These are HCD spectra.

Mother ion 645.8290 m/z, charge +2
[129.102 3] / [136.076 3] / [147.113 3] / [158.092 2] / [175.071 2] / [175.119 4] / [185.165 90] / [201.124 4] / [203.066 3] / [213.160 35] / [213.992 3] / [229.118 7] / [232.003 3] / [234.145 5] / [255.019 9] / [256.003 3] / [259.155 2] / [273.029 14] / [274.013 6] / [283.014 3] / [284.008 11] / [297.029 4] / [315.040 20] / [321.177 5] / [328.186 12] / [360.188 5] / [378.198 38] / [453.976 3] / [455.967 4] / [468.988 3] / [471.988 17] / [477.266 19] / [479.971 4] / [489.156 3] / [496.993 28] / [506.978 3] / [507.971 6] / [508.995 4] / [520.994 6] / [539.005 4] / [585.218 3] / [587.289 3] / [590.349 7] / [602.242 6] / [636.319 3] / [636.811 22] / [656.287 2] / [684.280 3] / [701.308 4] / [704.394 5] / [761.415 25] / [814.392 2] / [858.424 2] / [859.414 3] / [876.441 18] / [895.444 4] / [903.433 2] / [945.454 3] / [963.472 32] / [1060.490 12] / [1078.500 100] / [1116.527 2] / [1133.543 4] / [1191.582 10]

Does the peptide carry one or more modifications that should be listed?
The answer is no.

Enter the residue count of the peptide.
Residues: 13.

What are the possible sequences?
VLDSDGNLVGSSK 0.99

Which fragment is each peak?
1078.500: y11
185.165: a2
378.198: y4
213.160: b2
963.472: y10
761.415: y8
477.266: y5
876.441: y9
1060.490: y11-H2O
328.186: b3
1191.582: y12
590.349: y6
229.118: LD internal
321.177: y3
234.145: y2
360.188: y4-H2O
704.394: y7
201.124: LD-CO internal
701.308: b7
895.444: b9-H2O
945.454: y10-H2O
203.066: DS internal
684.280: b7-NH3
147.113: y1
129.102: y1-H2O
587.289: y12-H2O++
859.414: y9-NH3
814.392: b8
858.424: y9-H2O
175.071: SS internal

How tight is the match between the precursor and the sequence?
Compared with the calculated m/z (645.8304), the error amounts to -2.2 ppm.

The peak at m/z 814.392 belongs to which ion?
m/z 814.392 is b8: the first 8 residues (VLDSDGNL), charge 1+.

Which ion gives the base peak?
The signal at m/z 1078.500 is annotated y11: the last 11 residues (DSDGNLVGSSK), charge 1+.